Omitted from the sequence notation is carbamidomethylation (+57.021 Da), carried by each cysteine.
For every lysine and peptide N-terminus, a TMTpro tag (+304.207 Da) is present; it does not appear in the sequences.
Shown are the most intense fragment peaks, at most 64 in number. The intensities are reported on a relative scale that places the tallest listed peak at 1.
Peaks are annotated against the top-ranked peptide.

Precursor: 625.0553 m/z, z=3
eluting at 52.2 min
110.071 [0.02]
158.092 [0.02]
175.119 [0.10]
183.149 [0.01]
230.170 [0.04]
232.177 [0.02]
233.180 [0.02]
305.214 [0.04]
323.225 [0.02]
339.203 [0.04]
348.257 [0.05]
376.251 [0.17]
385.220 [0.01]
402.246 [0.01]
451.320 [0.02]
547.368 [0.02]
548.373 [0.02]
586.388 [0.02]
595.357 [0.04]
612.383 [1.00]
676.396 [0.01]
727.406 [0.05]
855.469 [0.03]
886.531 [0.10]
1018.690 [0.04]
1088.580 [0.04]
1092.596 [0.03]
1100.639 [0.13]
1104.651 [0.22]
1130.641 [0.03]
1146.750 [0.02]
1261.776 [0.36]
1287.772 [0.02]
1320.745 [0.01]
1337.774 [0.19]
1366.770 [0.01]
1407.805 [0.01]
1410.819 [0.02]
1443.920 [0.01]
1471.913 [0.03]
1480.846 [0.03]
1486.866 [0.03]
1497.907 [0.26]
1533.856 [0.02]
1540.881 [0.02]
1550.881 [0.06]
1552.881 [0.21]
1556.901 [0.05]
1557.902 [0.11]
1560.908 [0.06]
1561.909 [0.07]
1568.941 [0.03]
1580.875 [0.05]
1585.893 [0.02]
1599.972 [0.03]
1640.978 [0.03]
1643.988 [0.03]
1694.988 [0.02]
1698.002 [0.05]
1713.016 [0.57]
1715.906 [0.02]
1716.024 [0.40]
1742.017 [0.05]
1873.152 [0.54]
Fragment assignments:
m/z 158.092: y1-NH3
m/z 175.119: y1
m/z 305.214: intact tag
m/z 339.203: internal-PLQ
m/z 348.257: a1
m/z 376.251: b1
m/z 385.220: y3-NH3
m/z 402.246: y3
m/z 586.388: b3
m/z 595.357: y5-NH3
m/z 612.383: y5
m/z 676.396: internal-KQD
m/z 727.406: y6
m/z 855.469: y7
m/z 886.531: internal-PLKQD
m/z 1018.690: b4
m/z 1146.750: b5
m/z 1261.776: b6
m/z 1287.772: y8
m/z 1443.920: a8
m/z 1471.913: b8
m/z 1497.907: y10
m/z 1599.972: b9
m/z 1873.152: p
Assignment: APLKQDPLQVR 99%
PTMs: only the fixed ones; Chemical formula: C72[13C]14H147N19[15N]4O22; Calculated monoisotopic mass: 1872.1442 Da; Precursor error: -0.1 ppm; Intensity explained: 52%; Cleavages seen: 8 of 10; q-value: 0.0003; From protein: Proton-coupled zinc antiporter SLC30A9, mitochondrial (Slc30a9, A0A8I5ZUD8)

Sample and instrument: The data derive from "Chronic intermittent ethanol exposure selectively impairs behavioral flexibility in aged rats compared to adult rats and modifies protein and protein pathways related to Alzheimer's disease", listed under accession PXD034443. The sample derives from Rattus norvegicus. The sample: material: hippocampus; time: aged (70 weeks old at start); tmt mix: ethanol gavage and water gavage rats; fraction: 13. The digest was prepared with trypsin. Spectra were acquired on Q Exactive HF.